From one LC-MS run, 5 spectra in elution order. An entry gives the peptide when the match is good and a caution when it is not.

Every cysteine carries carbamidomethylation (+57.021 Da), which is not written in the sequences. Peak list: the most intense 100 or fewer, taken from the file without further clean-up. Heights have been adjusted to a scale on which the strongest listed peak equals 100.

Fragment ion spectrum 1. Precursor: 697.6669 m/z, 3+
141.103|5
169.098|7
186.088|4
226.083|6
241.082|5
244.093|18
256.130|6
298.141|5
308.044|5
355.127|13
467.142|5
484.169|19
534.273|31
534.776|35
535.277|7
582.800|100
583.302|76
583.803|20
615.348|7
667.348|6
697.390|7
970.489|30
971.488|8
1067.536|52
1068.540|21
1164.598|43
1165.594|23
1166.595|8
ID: EENEVSAPAPPPEEPNKEK
Posterior probability: 0.60
Runners-up: other, probability 0.40
Measured neutral mass: 2089.979 Da
Interpreted peaks: 582.80 y10 2+ | 583.30 y10 2+ 13C | 1067.54 y9 | 1164.60 y10 | 534.78 y9 2+ 13C | 534.27 y9 2+ | 970.49 y8 | 1165.59 y10 13C | 1068.54 y9 13C | 583.80 y10 2+ 13C2 | 484.17 b4-H2O | 244.09 internal EN | 355.13 b3-H2O | 971.49 y8 13C | 1166.60 y10 13C2 | 535.28 y9 2+ 13C2 | 615.35 y5 | 169.10 internal AP | 256.13 internal SAP | 226.08 internal EN-H2O | 141.10 internal AP-CO | 241.08 b2-H2O

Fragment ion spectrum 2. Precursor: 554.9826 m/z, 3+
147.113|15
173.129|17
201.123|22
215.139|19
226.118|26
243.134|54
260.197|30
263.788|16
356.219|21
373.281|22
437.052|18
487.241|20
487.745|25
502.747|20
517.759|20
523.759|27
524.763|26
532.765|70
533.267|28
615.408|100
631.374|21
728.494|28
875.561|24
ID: LSSNKEEFILEILK
Posterior probability: 0.99
Runners-up: none
PTMs: none | Elemental formula: C76H127N17O24 | Error: +1.2 ppm | Measured neutral mass: 1661.926 Da
Interpreted peaks: 615.41 y5 | 243.13 internal LE | 260.20 y2 | 728.49 y6 | 875.56 y7 | 373.28 y3 | 201.12 b2 | 356.22 internal ILE | 631.37 y10 2+ | 215.14 internal LE-CO | 173.13 a2 | 147.11 y1

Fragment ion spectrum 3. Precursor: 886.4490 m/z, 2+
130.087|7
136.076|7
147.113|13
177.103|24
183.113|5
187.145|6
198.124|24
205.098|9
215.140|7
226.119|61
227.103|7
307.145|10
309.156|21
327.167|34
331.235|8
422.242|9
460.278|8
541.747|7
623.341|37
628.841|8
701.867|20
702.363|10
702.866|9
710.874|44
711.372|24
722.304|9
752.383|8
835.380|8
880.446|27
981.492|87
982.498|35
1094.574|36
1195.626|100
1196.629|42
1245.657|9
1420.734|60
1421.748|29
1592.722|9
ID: GFFPQTITQEYEAIK
Posterior probability: 0.99
Runners-up: none
PTMs: none | Elemental formula: C83H122N18O25 | Error: +0.3 ppm | Measured neutral mass: 1770.883 Da
Interpreted peaks: 1195.63 y10 | 981.49 y8 | 226.12 internal PQ | 1420.73 y12 | 710.87 y12 2+ | 1196.63 y10 13C | 623.34 y5 | 1094.57 y9 | 982.50 y8 13C | 327.17 internal PQT | 1421.75 y12 13C | 880.45 y7 | 711.37 y12 2+ 13C | 177.10 a2 | 198.12 internal PQ-CO | 309.16 internal PQT-H2O | 701.87 y12-H2O 2+ | 147.11 y1 | 702.36 y12-H2O 2+ 13C | 702.87 y12-H2O 2+ 13C2 | 205.10 b2 | 752.38 y6 | 460.28 y4 | 331.24 y3 | 130.09 y1-NH3 | 136.08 Imm-Y | 215.14 internal TI | 187.15 internal TI-CO

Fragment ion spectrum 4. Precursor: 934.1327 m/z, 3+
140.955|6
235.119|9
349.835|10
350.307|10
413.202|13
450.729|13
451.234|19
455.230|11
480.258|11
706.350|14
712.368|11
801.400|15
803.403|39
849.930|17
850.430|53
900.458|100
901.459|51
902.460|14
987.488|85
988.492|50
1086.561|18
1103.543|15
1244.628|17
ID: SVTSPISDFPAPPPYSAVSPPPEAFSR
Posterior probability: 0.90
Runners-up: none
PTMs: none | Elemental formula: C129H190N30O40 | Error: +0.3 ppm | Measured neutral mass: 2799.376 Da
Interpreted peaks: 900.46 y8 | 987.49 y9 | 901.46 y8 13C | 988.49 y9 13C | 803.40 y7 | 1086.56 y10 | 1244.63 y12 | 849.93 y16 2+ | 801.40 y15 2+ | 706.35 y6 | 902.46 y8 13C2 | 413.20 internal PISD | 450.73 y8 2+ | 480.26 y4 | 455.23 internal PPPY

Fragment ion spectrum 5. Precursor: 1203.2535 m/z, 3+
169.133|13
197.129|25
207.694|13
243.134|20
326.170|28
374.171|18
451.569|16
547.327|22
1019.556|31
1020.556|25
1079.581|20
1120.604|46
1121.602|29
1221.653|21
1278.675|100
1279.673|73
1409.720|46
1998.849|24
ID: ELEPVEVVKDSDVELECEVMGTTPFEVTWLK
Posterior probability: 0.60
Runners-up: other, probability 0.40
Measured neutral mass: 3606.739 Da
Interpreted peaks: 1278.68 y11 | 1279.67 y11 13C | 1120.60 y9 | 1409.72 y12 | 1019.56 y8 | 1121.60 y9 13C | 326.17 internal EPV | 1020.56 y8 13C | 197.13 internal PV | 547.33 y4 | 1221.65 y10 | 243.13 b2 | 374.17 internal PFE | 169.13 internal PV-CO

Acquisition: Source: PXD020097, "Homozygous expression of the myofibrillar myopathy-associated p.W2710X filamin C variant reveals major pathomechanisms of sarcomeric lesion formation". Source organism: Mus musculus. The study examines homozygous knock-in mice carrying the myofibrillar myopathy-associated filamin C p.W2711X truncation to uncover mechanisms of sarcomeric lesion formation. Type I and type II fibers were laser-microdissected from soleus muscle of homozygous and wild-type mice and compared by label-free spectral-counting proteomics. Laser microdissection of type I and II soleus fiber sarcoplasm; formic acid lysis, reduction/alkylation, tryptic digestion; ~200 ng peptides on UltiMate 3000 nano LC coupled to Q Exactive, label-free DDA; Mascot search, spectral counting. Conditions of this sample: material: soleus muscle fiber sarcoplasm, laser-microdissected; extract: tryptic digest. Enzyme used for proteolysis: trypsin. Measured on Q Exactive.